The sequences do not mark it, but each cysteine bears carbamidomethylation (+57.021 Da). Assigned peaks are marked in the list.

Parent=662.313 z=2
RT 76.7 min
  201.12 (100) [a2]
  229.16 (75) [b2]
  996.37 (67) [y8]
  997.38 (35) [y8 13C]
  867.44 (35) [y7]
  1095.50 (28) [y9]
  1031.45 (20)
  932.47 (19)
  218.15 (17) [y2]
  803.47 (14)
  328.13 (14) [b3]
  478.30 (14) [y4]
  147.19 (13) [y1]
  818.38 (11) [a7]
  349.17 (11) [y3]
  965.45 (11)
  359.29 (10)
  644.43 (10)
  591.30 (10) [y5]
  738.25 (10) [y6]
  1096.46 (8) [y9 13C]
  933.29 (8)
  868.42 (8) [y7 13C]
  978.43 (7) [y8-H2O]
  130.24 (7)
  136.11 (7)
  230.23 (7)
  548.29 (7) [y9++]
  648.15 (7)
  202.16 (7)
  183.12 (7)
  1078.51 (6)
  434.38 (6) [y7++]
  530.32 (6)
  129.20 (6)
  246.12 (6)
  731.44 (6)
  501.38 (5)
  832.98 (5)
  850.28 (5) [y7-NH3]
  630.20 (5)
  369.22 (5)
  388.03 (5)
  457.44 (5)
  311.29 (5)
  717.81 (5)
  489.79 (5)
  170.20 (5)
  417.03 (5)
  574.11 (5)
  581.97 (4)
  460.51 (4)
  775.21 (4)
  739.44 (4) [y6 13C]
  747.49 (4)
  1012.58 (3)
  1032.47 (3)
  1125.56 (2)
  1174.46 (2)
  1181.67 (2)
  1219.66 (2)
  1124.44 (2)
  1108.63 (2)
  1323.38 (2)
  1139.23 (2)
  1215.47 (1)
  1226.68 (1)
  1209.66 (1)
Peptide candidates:
1. DLVEEM(+15.99)LEMAK, probability 99%
Monoisotopic mass: 1322.6098 Da | Share of listed intensity explained: 65% | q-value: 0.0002 | Source protein: Apolipoprotein Bb, tandem duplicate 1 isoform X1 (apobb.1, A0A8M2B7H0) | Location: 406-416 | Neutral mass: 1322.611 Da | Order not shown by the fragments: D1-L2

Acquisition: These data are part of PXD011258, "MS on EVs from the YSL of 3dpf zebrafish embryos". The biological source of the sample is Danio rerio. Conditions of this sample: material: extracellular vesicles. The protease used was trypsin. The fragmentation method was HCD, and the measurements were made on LTQ Orbitrap. Fragment tolerance: 0.5 m/z.